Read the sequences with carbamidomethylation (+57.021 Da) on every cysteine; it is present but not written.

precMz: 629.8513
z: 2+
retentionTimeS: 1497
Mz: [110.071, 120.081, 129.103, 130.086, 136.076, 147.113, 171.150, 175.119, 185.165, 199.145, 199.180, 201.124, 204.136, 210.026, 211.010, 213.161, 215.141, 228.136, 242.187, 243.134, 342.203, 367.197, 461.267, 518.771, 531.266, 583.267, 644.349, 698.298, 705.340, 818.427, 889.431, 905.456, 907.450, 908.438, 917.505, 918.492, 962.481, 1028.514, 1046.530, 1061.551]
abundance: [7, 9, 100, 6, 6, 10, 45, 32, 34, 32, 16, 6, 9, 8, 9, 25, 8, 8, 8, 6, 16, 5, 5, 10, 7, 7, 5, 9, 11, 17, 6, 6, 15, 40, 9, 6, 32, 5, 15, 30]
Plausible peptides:
1. VLEVLEDKEGK [99%]
Modifications: none; Molecular formula: C55H95N13O20; Calculated monoisotopic mass: 1257.6816 Da; Error: +5.1 ppm; Share of listed intensity explained: 41%; Backbone bonds with an ion: 7 of 10; Measured neutral mass: 1257.688 Da; Stretches of unproven order: V1-L2, E6-D7, K8-E9
Assigned peaks: 129.103 is y1-18 | 130.086 is y1-17 | 147.113 is y1 | 185.165 is a2 | 204.136 is y2 | 213.161 is b2 | 342.203 is b3 | 461.267 is y4 | 705.340 is y6 | 818.427 is y7 | 917.505 is y8 | 1028.514 is y9-18 | 1046.530 is y9

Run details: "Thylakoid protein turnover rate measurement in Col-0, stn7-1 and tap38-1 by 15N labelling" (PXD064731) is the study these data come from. Taxon: Arabidopsis thaliana. Experimental condition: strain: Col-0; genotype: wild type; treatment: 15N metabolic labelling. The proteins were cleaved with trypsin. Recorded with HCD fragmentation (instrument: Orbitrap Exploris 240).